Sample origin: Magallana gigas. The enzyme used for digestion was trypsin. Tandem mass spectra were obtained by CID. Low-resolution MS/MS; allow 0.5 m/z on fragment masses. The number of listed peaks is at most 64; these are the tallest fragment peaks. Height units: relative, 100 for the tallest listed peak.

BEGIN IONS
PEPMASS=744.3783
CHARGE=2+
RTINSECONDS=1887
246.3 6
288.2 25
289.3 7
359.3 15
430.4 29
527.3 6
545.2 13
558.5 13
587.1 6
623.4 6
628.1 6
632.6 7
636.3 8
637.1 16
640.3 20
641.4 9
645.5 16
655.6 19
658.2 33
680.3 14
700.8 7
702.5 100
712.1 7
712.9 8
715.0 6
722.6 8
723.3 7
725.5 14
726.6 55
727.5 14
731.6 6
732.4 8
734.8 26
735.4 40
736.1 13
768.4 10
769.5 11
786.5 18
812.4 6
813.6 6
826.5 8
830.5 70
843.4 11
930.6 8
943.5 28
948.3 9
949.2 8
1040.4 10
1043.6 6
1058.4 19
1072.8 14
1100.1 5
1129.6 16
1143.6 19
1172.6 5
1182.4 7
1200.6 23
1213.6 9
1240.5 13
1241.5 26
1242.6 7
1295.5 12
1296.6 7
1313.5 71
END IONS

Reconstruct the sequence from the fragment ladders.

A neutral mass of 1486.742 Da follows from the precursor at m/z 744.3783 with charge 2+.

The y ions, taken from the C-terminus, build up from water plus a proton (19.018):
y2 288.2: +269.2 = tentatively L/I + R, order unknown
y3 359.3: +71.1 = A
y4 430.4: +71.1 = A
y5 558.5: +128.1 = K/Q
y6 645.5: +87.0 = S
y7 702.5: +57.0 = G
y8 830.5: +128.0 = K/Q
y9 943.5: +113.0 = L/I
y10 1072.8: +129.3 = E
y11 1143.6: +70.8 = A
Last y -> MH+ (whole peptide): 344.1 = residues not identified by this step

From a start of one proton (1.007), the b ions read from the N-terminal end:
b? 545.2: +544.2 = residues not identified by this step
b? 658.2: +113.0 = L/I
b? 786.5: +128.3 = K/Q
b? 843.4: +56.9 = G
b? 930.6: +87.2 = S
b? 1058.4: +127.8 = K/Q
b? 1129.6: +71.2 = A
b? 1200.6: +71.0 = A
b? 1313.5: +112.9 = L/I
Final b -> MH+ less water: 156.2 = R

These steps get as far as <gap 344.1>AEL(K/Q)GS(K/Q)AALR, leaving the gaps open. Any L could be I.

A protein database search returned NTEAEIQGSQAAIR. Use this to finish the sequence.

Gap 344.1 -> NTE (344.133)
Its calculated mass is 1486.738 Da, and the precursor gives 1486.742.

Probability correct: 0.99
Ions assigned:
288.2	y2
359.3	y3
430.4	y4
527.3	b5-H2O
545.2	b5
558.5	y5
637.1	y12++
640.3	b6-H2O
645.5	y6
658.2	b6
702.5	y7
735.4	precursor-H2O++
768.4	b7-H2O
769.5	b7-NH3
786.5	b7
812.4	y8-H2O
826.5	b8-NH3
830.5	y8
843.4	b8
930.6	b9
943.5	y9
1040.4	b10-H2O
1058.4	b10
1072.8	y10
1129.6	b11
1143.6	y11
1172.6	a12
1182.4	b12-H2O
1200.6	b12
1313.5	b13